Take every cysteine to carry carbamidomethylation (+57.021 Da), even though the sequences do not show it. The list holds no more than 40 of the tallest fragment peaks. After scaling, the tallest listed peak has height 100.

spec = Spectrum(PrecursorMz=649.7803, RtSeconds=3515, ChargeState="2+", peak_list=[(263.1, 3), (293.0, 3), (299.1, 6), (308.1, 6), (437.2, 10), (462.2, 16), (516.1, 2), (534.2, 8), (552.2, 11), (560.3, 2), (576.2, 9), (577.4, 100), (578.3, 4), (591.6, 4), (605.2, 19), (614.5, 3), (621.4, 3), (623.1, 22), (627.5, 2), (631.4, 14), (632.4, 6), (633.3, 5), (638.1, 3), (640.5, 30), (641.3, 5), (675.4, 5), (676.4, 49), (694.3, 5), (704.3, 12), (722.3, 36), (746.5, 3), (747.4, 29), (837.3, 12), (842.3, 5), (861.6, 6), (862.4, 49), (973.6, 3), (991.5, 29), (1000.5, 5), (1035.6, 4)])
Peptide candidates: {"SGYEDAVDYNR[Label:13C(6)15N(4)]": "99%"}
Chemical formula: C48[13C]6H77N11[15N]4O22 | Monoisotopic mass: 1297.5450 Da | Error: +0.8 ppm | Intensity explained: 85% | Bonds covered: 7 of 10 | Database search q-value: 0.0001 | Protein: 3-hydroxy-3-methylglutaryl coenzyme A synthase (mvaS, A0A0H3KAI2) | Protein's organism: Staphylococcus aureus
Explained peaks: 299.1 = y2, 462.2 = y3, 577.4 = y4, 676.4 = y5, 747.4 = y6, 862.4 = y7, 991.5 = y8, 308.1 = b3, 437.2 = b4, 552.2 = b5, 623.1 = b6, 722.3 = b7, 837.3 = b8, 1000.5 = b9, 560.3 = y4-NH3, 973.6 = y8-H2O, 534.2 = b5-H2O, 605.2 = b6-H2O, 704.3 = b7-H2O, 694.3 = a7, 640.5 = prec-H2O++, 578.3 = y4 iso1

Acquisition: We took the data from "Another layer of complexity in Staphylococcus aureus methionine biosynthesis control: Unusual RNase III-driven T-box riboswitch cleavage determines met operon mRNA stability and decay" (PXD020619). Derived from Staphylococcus aureus subsp. aureus str. Newman. Enzyme used for proteolysis: trypsin. For these spectra the fragmentation method was CID. Low-resolution MS/MS; allow 0.5 m/z on fragment masses.